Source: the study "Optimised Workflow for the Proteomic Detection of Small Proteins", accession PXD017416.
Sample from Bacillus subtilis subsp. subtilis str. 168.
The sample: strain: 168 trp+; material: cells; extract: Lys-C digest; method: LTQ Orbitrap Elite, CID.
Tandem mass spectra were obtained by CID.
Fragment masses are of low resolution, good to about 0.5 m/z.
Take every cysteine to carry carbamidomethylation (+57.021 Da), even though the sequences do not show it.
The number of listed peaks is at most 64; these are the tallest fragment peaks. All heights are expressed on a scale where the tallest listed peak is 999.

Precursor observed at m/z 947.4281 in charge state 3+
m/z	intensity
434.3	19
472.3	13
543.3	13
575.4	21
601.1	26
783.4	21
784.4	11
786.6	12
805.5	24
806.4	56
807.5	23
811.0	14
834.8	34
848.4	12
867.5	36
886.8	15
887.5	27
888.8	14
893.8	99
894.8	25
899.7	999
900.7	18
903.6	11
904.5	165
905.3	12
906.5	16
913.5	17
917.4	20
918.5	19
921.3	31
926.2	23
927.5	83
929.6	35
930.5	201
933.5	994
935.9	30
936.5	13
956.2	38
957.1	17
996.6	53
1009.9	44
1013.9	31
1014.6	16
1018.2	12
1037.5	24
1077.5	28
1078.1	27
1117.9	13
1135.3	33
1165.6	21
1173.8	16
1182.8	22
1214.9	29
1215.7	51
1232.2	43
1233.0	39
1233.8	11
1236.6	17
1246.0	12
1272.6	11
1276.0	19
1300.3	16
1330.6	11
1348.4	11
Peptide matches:
1. (carb)-TPGICDKDGGELYQRADDNEETVSK [85%]
2. none of these [15%]
Mods: carbamylation on the N-terminus; Chemical formula: C115H182N34O48S; Theoretical neutral mass: 2839.2566 Da; Bonds covered: 8 of 24; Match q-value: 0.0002
Assignments: 806.4 (y7), 921.3 (y8), 927.5 (y16++), 956.2 (y17++), 1077.5 (y19++), 1135.3 (y20++), 1214.9 (y21++), 899.7 (y24+++), 930.5 (b8), 904.5 (y8-NH3), 807.5 (y7 M+1)